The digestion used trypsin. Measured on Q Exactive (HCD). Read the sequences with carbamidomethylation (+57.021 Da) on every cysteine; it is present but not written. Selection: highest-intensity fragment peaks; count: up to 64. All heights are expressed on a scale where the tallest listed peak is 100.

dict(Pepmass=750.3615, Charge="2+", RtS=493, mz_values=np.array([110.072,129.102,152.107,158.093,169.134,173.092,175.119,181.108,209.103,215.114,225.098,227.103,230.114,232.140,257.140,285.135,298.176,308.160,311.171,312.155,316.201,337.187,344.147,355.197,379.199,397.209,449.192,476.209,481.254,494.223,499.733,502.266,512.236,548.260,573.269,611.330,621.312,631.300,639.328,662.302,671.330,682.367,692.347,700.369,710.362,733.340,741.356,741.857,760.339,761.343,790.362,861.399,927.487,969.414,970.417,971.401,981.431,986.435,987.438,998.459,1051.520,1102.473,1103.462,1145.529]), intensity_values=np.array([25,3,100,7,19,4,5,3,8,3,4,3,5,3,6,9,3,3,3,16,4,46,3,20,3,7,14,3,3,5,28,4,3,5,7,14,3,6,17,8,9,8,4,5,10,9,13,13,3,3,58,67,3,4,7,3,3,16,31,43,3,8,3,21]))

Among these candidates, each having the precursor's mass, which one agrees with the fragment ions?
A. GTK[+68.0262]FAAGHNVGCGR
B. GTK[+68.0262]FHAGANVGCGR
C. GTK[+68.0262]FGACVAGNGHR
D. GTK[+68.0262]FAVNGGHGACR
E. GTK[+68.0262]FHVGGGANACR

It's B: GTK[+68.0262]FHAGANVGCGR. Compare the matched b and y ions: 13 for A, 17 for B, 10 for C, 8 for D and 10 for E.

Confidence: 99%
Labelled peaks: 861.40 = y9, 790.36 = y8, 337.19 = b3-18, 998.46 = y10, 499.73 = y10(2+), 110.07 = imm(H), 1145.53 = y11, 355.20 = b3, 639.33 = b5, 611.33 = a5, 449.19 = y4, 741.86 = parent-18(2+) 13C, 741.36 = parent-18(2+), 710.36 = b6, 671.33 = y12(2+), 285.14 = int FH, 733.34 = y7, 682.37 = a6, 209.10 = int HA, 662.30 = y6, 573.27 = y11(2+), 158.09 = y1-17, 257.14 = int FH-28, 548.26 = y5, 175.12 = y1, 502.27 = b4, 692.35 = b6-18, 232.14 = y2, 621.31 = b5-18, 298.18 = int TK[+68.0262], 215.11 = y2-17, 181.11 = int HA-28, 981.43 = y10-17, 481.25 = int K[+68.0262]FH